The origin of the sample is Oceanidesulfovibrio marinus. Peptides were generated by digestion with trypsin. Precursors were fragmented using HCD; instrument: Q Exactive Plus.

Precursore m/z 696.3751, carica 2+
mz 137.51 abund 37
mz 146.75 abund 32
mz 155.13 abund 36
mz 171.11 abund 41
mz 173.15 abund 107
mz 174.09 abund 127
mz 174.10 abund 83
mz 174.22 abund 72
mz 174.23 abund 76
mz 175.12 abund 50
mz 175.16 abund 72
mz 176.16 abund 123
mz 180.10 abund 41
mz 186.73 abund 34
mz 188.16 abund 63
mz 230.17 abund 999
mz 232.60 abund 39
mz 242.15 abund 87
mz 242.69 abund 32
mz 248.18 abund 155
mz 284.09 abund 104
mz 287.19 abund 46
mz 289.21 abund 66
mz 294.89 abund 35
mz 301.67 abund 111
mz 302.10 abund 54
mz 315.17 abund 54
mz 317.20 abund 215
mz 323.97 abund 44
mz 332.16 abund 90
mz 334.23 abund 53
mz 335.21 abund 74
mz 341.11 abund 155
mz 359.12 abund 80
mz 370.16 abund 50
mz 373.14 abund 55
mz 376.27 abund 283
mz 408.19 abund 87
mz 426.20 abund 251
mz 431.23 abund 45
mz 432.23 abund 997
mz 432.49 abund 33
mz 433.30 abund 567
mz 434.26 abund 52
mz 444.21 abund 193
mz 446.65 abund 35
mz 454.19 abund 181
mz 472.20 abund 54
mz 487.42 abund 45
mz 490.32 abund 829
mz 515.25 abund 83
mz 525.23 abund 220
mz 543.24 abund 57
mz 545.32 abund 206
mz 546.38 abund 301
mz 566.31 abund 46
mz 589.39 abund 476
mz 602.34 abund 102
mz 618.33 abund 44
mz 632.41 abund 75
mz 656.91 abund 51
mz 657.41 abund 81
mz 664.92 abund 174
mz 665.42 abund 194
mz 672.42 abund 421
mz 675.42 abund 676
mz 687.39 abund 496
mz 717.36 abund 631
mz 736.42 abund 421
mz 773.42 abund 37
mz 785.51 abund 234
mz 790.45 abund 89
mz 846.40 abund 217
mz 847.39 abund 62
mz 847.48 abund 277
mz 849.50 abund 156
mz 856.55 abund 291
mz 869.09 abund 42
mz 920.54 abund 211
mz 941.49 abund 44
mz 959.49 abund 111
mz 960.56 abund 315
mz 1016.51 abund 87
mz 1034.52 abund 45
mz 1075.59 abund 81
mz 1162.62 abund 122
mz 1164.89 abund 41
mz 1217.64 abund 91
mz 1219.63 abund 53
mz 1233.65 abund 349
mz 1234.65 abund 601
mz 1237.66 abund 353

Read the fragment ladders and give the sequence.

The uncharged mass of the precursor at m/z 696.3751 (2+) is 1390.736 Da.

For the y series, read from the C-terminus and start from water plus a proton (19.018):
y1 376.27: +357.25 = K(+229.16)
y2 433.30: +57.03 = G
y3 490.32: +57.02 = G
y4 589.39: +99.07 = V
y5 736.42: +147.03 = M(+15.99)
y6 849.50: +113.08 = L/I
y7 920.54: +71.04 = A
Gap from the last y ion to MH+: 471.20 = a stretch that the mass alone does not identify

Reading from the N-terminal end, the b series starts at a proton (1.007):
b(n) 302.10: +301.09 = a gap that may be D + W (this step gives no order)
b(n) 359.12: +57.02 = G
b(n) 472.20: +113.08 = L/I
b(n) 543.24: +71.04 = A

Partial sequence: [gap 301.09]GLALM[Oxidation]VGGK[TMT6plex]. L stands for leucine or isoleucine, which have the same mass.

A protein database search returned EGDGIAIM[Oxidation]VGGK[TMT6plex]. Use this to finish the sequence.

301.09: EGD, 301.091 by calculation
Calculated mass 1390.733 Da; observed 1390.736 Da.

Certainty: 99%
Explained peaks: 230.17 intact tag, 490.32 y3, 433.30 y2, 589.39 y4, 736.42 y5, 672.42 y5-64, 856.55 y7-64, 376.27 y1, 785.51 y6-64, 525.23 b6-18, 920.54 y7, 444.21 a5, 454.19 b5-18, 849.50 y6, 341.11 b4-18, 284.09 b3-18, 332.16 int(AIM[Oxidation]), 242.15 int(GIA), 515.25 a6, 359.12 b4, 543.24 b6, 472.20 b5, 302.10 b3, 431.23 int(AIM[Oxidation]V)